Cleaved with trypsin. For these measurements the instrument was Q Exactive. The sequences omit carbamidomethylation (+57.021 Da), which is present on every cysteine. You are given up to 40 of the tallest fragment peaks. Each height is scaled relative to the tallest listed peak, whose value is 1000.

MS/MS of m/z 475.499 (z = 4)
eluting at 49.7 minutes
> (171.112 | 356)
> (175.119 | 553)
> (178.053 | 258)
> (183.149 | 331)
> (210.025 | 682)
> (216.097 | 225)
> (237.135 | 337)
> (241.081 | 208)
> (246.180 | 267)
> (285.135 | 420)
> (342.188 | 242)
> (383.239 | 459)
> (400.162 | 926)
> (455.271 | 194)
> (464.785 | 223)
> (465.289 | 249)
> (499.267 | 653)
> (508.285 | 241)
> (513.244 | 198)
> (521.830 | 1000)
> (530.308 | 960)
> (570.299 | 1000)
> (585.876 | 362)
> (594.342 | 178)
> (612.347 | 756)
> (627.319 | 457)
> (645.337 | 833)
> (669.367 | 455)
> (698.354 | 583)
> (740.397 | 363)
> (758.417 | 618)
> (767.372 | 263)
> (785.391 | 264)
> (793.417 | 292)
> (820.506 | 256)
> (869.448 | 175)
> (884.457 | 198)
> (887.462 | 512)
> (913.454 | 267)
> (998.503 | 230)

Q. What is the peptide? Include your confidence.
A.
1. VANRIDQSQEIDFHVK, 99%

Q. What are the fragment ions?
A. 171.112 b2+, 246.180 y2+, 342.188 internal ANR, 383.239 y3+, 400.162 internal DFH, 455.271 internal ANRI, 513.244 internal IDFH, 530.308 y4+, 627.319 y5-H2O+, 645.337 y5+, 669.367 b6+, 758.417 y6+, 869.448 y7-H2O+, 884.457 b8+, 887.462 y7+

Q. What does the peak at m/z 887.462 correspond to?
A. m/z 887.462 is y7+: the last 7 residues (EIDFHVK), charge 1+.

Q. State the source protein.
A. Inter-alpha-trypsin inhibitor heavy chain H3 isoform X1 (LOC106583443, A0A1S3P657), residues 54 to 69.

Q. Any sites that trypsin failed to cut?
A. Cleavage did not occur after R4; the total is 1.